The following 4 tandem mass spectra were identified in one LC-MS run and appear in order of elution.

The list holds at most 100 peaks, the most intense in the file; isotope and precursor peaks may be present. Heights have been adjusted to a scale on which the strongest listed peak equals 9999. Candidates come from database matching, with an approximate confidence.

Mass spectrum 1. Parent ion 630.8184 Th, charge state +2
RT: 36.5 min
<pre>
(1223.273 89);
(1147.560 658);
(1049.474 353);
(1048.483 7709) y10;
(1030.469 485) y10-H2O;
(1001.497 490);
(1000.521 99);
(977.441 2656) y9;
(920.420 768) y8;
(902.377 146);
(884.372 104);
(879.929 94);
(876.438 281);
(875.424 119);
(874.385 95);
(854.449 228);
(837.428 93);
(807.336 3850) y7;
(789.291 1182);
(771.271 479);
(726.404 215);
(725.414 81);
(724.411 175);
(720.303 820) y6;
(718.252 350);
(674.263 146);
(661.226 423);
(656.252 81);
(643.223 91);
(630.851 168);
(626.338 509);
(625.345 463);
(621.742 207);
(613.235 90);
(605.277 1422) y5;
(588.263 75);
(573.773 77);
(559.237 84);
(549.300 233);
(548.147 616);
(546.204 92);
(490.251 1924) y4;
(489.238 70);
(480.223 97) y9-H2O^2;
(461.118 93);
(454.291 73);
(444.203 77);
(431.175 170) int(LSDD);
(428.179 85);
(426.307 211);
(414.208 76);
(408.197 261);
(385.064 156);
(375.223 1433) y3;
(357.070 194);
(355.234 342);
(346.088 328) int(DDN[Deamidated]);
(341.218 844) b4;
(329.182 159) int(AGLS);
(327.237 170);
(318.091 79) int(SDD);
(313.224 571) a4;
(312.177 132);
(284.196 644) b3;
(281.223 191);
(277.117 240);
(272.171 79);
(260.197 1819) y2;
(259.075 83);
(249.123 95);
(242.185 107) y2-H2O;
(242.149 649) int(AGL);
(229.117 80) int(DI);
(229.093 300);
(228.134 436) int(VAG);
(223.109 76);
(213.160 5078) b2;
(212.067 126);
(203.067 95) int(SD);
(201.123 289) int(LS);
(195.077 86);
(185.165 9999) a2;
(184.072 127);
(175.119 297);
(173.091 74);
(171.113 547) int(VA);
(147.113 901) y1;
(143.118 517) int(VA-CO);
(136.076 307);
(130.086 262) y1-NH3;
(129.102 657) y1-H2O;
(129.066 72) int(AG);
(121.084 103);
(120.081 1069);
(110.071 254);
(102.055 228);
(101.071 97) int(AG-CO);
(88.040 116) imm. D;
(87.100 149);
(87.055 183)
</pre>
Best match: IVAGLSDDN[Deamidated]DIK (firm)
Modifications: deamidation on N9
Species: Sordaria macrospora
Observed mass: 1259.622 Da

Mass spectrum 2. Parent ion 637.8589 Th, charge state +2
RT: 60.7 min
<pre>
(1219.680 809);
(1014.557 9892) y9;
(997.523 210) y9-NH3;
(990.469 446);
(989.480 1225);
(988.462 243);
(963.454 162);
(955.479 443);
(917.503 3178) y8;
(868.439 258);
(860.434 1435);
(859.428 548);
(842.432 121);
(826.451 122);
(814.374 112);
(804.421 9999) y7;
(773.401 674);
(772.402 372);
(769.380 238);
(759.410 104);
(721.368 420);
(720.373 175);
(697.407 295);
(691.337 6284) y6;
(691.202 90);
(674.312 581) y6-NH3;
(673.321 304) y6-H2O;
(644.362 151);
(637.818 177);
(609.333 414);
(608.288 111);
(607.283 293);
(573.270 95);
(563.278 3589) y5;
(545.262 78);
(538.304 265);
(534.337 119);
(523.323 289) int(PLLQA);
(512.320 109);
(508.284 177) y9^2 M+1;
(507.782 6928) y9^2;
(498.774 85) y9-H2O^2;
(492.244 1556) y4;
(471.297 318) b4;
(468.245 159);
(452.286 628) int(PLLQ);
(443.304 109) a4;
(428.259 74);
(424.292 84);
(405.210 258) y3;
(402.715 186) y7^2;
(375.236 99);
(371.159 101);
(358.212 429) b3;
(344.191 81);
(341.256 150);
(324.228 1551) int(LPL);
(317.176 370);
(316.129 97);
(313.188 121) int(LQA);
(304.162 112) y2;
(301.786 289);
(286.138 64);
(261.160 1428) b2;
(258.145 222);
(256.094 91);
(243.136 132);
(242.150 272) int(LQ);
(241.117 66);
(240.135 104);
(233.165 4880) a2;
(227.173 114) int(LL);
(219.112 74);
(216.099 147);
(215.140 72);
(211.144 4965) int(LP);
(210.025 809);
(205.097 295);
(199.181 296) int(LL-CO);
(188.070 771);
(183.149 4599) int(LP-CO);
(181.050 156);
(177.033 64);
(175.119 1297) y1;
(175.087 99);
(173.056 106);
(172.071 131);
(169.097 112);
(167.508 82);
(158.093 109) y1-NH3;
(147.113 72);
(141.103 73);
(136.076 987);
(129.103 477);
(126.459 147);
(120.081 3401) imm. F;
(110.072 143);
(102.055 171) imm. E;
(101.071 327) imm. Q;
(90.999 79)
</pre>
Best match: FLPLLQASTER (firm)
Modifications: none
Species: Sordaria macrospora
Observed mass: 1273.703 Da

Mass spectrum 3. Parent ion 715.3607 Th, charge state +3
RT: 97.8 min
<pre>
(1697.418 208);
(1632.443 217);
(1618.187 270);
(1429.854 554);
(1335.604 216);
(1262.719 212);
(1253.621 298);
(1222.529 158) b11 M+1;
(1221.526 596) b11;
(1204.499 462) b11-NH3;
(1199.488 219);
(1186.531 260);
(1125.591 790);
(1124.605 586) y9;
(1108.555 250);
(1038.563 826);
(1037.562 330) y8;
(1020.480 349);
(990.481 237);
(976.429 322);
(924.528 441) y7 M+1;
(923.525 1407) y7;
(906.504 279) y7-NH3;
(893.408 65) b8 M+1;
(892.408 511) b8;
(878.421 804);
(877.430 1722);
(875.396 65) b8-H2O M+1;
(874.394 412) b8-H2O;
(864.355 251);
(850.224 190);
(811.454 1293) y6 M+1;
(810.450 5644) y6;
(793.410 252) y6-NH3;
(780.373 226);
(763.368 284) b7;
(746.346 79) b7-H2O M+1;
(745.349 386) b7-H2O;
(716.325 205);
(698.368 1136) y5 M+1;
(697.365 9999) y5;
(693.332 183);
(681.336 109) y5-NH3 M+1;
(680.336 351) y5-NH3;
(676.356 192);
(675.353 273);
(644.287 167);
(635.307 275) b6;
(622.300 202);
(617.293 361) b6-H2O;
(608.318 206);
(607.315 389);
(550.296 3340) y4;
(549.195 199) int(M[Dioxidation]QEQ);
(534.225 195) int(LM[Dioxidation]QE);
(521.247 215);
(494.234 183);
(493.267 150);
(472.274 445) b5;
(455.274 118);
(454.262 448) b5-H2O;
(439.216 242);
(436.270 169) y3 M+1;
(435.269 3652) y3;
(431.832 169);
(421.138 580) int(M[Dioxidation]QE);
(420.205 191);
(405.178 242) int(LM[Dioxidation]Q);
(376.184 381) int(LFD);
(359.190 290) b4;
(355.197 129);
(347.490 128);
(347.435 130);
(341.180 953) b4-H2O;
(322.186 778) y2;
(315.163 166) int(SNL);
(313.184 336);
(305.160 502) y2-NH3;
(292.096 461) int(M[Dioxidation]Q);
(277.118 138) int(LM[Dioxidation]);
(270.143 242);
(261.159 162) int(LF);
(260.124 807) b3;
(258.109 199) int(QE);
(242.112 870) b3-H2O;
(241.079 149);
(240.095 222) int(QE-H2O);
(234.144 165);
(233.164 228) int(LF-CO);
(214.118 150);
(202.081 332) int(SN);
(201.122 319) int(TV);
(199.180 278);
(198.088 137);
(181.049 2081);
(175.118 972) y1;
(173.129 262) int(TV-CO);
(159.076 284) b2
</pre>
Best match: TGTVLM[Dioxidation]QEQSNLLFDIFR (good)
Modifications: dioxidation on M6
Species: Sordaria macrospora
Observed mass: 2143.060 Da

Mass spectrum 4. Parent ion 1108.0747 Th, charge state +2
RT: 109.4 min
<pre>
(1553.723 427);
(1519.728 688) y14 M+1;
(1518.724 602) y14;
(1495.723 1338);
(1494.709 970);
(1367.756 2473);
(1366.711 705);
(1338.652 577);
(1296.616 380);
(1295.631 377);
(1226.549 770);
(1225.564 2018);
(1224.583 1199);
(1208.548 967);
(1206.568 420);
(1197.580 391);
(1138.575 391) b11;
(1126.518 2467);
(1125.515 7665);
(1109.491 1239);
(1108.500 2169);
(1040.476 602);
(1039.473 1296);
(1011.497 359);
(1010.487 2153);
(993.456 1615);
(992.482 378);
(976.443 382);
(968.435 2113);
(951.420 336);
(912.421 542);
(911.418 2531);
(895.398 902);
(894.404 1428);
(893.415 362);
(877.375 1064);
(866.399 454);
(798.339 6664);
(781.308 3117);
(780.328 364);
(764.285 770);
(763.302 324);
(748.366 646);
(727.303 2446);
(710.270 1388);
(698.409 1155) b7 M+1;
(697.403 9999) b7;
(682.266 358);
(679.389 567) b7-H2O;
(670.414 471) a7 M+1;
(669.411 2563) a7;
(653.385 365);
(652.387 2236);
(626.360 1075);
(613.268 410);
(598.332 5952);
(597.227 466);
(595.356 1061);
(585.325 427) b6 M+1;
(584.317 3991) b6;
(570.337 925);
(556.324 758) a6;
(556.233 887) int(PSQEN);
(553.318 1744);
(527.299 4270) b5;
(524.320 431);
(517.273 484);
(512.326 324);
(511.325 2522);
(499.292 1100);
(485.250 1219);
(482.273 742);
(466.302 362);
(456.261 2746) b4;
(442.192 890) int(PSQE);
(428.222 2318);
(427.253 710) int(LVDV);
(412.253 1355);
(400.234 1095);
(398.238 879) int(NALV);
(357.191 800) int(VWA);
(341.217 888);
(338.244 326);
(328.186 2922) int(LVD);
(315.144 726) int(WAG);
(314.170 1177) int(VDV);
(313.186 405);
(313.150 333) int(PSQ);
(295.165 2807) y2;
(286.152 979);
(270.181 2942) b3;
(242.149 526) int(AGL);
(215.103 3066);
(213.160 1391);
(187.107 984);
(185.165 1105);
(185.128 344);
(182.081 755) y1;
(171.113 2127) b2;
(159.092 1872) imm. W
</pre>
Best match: AVVWAGLPSQENGNALVDVLY (firm)
Modifications: none
Species: Sordaria macrospora
Observed mass: 2214.135 Da

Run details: The sample is from Sordaria macrospora. Experimental condition: strain: R19027 (wild type); genotype: wild type; genome: PRJNA391581; material: mycelium; time: 7 days; medium: BMM liquid medium; method: trypsin digestion, pH 8. Proteins were digested with trypsin.